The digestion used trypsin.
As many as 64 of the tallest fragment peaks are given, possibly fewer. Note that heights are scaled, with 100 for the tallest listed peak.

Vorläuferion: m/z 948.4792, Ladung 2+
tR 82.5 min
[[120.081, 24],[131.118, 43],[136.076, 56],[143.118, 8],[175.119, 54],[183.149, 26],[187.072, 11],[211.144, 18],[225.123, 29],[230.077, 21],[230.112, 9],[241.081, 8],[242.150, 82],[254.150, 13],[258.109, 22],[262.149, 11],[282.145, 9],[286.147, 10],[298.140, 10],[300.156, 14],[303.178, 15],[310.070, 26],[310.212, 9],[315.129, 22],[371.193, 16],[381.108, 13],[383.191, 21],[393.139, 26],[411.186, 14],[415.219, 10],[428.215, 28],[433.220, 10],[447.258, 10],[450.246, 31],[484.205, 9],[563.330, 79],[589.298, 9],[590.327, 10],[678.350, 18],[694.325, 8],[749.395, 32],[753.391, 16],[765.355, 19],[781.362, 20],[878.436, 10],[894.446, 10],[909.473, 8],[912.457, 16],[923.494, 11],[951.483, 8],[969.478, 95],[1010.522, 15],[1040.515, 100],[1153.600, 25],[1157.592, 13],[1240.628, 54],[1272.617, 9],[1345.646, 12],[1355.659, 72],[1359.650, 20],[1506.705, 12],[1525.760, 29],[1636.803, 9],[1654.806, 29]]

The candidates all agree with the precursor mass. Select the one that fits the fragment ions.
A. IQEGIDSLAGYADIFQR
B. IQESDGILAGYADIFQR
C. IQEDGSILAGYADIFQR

A, sequence IQEGIDSLAGYADIFQR. b and y ions with a match: 17 for A, 14 for B and 14 for C.

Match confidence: very strong, 99%
Labelled peaks: y9+ at 1040.515, y8+ at 969.478, b2+ at 242.150, y4+ at 563.330, y12+ at 1355.659, immonium Y at 136.076, y11+ at 1240.628, y1+ at 175.119, y6+ at 749.395, y3+ at 450.246, b2-NH3+ at 225.123, y15+ at 1654.806, y14+ at 1525.760, b4+ at 428.215, y10+ at 1153.600, immonium F at 120.081, int. QEG at 315.129, int. QE at 258.109, y5+ at 678.350, b3+ at 371.193, y7+ at 912.457, y2+ at 303.178, b4-NH3+ at 411.186, int. EGI at 300.156, int. EG at 187.072, y3-NH3+ at 433.220, y7-H2O+ at 894.446, y15-H2O+ at 1636.803, int. QE-CO at 230.112, int. EGI-H2O at 282.145, b9-H2O+ at 909.473